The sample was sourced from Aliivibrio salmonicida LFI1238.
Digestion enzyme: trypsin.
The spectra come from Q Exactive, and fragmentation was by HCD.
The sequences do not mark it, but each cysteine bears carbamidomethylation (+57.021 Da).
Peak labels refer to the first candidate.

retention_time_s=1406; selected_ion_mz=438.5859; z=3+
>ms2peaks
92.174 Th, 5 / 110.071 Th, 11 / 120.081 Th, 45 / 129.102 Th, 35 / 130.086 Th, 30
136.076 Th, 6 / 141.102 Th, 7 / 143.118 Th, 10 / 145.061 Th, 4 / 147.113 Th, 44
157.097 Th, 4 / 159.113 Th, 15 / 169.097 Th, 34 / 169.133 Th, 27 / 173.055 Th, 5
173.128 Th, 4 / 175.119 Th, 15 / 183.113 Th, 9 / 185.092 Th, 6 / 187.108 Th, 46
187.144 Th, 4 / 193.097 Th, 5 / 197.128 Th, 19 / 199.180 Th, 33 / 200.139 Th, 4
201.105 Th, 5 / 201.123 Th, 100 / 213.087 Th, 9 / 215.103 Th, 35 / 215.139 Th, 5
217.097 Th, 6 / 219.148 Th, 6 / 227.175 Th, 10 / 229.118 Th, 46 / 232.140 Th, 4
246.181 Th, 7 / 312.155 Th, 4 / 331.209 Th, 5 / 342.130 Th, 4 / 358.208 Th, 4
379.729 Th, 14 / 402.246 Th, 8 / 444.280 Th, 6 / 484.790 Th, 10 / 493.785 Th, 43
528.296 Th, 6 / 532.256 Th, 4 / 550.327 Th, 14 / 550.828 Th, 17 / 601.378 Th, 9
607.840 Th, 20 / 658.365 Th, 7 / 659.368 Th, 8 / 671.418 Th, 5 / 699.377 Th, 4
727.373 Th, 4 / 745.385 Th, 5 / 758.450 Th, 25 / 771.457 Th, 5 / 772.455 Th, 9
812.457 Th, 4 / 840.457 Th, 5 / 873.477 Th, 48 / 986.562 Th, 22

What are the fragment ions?
873.477 → y8
187.108 → a2
147.113 → y1
493.785 → y9++
215.103 → b2
129.102 → y1-H2O
130.086 → y1-NH3
758.450 → y7
986.562 → y9
607.840 → y11++
550.828 → y10++ iso1
379.729 → y7++
550.327 → y10++
246.181 → y2
444.280 → y4
671.418 → y6

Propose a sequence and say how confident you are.
VDILDSARPTVK
Match probability: 99%
Also possible: -